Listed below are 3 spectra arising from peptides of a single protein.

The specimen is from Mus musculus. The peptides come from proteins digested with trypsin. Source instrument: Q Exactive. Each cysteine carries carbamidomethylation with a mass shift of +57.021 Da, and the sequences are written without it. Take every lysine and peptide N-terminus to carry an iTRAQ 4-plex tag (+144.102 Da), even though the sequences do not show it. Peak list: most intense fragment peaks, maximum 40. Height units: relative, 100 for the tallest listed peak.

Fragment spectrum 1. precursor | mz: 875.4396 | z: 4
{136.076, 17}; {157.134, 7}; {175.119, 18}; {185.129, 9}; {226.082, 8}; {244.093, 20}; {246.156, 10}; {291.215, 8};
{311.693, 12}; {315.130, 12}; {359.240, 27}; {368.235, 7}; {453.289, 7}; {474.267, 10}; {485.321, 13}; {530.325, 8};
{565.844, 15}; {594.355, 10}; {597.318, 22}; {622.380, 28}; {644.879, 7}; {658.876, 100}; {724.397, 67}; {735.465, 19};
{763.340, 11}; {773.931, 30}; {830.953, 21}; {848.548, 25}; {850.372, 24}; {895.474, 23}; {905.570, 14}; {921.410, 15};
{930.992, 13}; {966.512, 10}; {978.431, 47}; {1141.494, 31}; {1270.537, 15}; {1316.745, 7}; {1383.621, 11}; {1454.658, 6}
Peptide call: VLGAHILGPGAGEMVNEAALALEYGASCEDIAR
Confidence: 99%
Peak labels:
- b13^2, 658.876
- b14^2, 724.397
- y9, 978.431
- y10, 1141.494
- b15^2, 773.931
- b5, 622.380
- y3, 359.240
- b7, 848.548
- y7, 850.372
- b17^2, 895.474
- b16^2, 830.953
- internal-NE, 244.093
- b6, 735.465
- y1, 175.119
- imm(Y), 136.076
- y11, 1270.537
- y8, 921.410
- b11^2, 565.844
- b8, 905.570
- b4, 485.321
- b18^2, 930.992
- b5^2, 311.693
- internal-NEA, 315.130
- y12, 1383.621
- y6, 763.340
- b19^2, 966.512
- b12^2, 594.355
- y4, 474.267
- y2, 246.156
- internal-AL, 185.129
- internal-NE-H2O, 226.082
- b10^2, 530.325
- internal-AL-CO, 157.134
- b13, 1316.745
- b6^2, 368.235
- b8^2, 453.289
- y13, 1454.658

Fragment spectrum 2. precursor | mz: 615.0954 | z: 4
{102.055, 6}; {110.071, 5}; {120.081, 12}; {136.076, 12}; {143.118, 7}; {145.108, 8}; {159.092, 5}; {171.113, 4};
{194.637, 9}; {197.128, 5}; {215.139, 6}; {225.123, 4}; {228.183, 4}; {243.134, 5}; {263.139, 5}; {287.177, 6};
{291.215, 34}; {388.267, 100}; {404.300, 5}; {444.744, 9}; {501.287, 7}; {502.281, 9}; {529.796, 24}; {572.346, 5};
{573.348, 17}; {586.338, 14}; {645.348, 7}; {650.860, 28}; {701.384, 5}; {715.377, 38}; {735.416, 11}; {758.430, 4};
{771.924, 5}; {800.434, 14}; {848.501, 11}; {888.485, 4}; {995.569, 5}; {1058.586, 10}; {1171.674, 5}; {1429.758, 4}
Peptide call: RPFTQNLGLEELGIELDPK
Confidence: 99%
Peak labels:
- y2, 388.267
- b11^2, 715.377
- y1, 291.215
- b10^2, 650.860
- b8^2, 529.796
- b13^2, 800.434
- b9^2, 586.338
- imm(F), 120.081
- b8, 1058.586
- b6^2, 444.744
- y2^2, 194.637
- cleaved tag, 145.108
- b7^2, 501.287
- internal-LG-CO, 143.118
- imm(E), 102.055
- internal-LE-CO, 215.139
- b9, 1171.674
- b12^2, 771.924
- internal-LE, 243.134
- b11, 1429.758
- internal-LG, 171.113
- b6, 888.485
- internal-LE-H2O, 225.123

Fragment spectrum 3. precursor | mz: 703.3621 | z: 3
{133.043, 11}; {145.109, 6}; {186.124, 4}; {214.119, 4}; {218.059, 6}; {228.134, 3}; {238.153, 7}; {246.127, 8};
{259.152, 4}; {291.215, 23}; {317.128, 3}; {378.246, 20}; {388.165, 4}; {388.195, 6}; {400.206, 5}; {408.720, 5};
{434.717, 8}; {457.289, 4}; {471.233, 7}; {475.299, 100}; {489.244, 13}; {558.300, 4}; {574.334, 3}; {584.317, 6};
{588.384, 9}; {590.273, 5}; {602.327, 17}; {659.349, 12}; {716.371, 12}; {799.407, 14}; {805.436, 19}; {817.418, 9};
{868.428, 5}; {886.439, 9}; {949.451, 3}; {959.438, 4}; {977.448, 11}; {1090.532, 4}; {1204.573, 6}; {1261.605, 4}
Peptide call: NETLGGTCLNVGCIPSK
Confidence: 99%
Peak labels:
- y3, 475.299
- y1, 291.215
- y2, 378.246
- y6, 805.436
- b4, 602.327
- b7-H2O, 799.407
- b3, 489.244
- b6, 716.371
- b5, 659.349
- imm(C(cam)), 133.043
- b8, 977.448
- y4, 588.384
- b7, 817.418
- b3-H2O, 471.233
- y3^2, 238.153
- b4-H2O, 584.317
- internal-GC, 218.059
- b10, 1204.573
- b2, 388.195
- cleaved tag, 145.109
- y3-H2O, 457.289
- b9, 1090.532
- internal-CLN, 388.165
- internal-NV, 214.119
- b1, 259.152
- b8-H2O, 959.438
- internal-NV-CO, 186.124
- internal-LN, 228.134
- a4, 574.334
- a8, 949.451
- internal-VGC, 317.128

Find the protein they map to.
Dihydrolipoyl dehydrogenase, mitochondrial (Dld, O08749).

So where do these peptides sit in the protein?
NETLGGTCLNVGCIPSK (73-89), RPFTQNLGLEELGIELDPK (316-334), VLGAHILGPGAGEMVNEAALALEYGASCEDIAR (450-482).

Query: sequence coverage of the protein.
Together they cover 69 out of 509 residues (14%).